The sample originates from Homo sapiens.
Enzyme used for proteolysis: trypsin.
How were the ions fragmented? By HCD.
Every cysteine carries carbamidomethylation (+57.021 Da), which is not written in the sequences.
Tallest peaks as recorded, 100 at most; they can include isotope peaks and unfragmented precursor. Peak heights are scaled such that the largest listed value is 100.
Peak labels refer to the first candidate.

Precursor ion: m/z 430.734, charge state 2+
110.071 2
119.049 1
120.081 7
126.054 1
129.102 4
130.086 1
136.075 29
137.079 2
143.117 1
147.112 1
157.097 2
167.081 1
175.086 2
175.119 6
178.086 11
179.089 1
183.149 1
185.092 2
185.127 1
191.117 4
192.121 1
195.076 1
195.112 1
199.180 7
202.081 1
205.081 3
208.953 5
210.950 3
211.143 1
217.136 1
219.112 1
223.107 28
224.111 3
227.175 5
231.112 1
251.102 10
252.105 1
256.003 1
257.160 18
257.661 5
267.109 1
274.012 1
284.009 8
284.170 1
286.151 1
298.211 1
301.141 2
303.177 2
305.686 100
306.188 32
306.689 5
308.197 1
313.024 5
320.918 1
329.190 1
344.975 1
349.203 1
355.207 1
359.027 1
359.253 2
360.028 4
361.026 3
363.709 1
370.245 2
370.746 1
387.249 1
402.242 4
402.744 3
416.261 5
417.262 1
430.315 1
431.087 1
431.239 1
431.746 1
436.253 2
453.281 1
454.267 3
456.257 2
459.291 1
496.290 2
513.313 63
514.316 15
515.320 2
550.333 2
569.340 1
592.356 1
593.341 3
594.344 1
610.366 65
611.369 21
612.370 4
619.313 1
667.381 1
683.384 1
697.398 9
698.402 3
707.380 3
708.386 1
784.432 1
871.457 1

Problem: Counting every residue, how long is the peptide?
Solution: Number of residues: 7.

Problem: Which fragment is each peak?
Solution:
- immonium Y, 136.08
- immonium Y+i, 137.08
- int. SP-28, 157.10
- int. SP-18, 167.08
- y1, 175.12
- int. PI-28, 183.15
- int. SP, 185.09
- int. PP, 195.11
- int. PI, 211.14
- a2, 223.11
- a2+i, 224.11
- b2, 251.10
- b2+i, 252.11
- y4(2+), 257.16
- y4(2+)+i, 257.66
- y2-17, 286.15
- y2, 303.18
- y5(2+), 305.69
- y5(2+)+i, 306.19
- y5(2+)+2i, 306.69
- int. PPI, 308.20
- y6(2+), 349.20
- y3, 416.26
- y3+i, 417.26
- int. PPIQ, 436.25
- y4-17, 496.29
- y4, 513.31
- y4+i, 514.32
- y4+2i, 515.32
- y5-17, 593.34
- y5-17+i, 594.34
- y5, 610.37
- y5+i, 611.37
- y5+2i, 612.37
- y6, 697.40
- y6+i, 698.40

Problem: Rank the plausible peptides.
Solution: {"YSPPIQR": 0.99}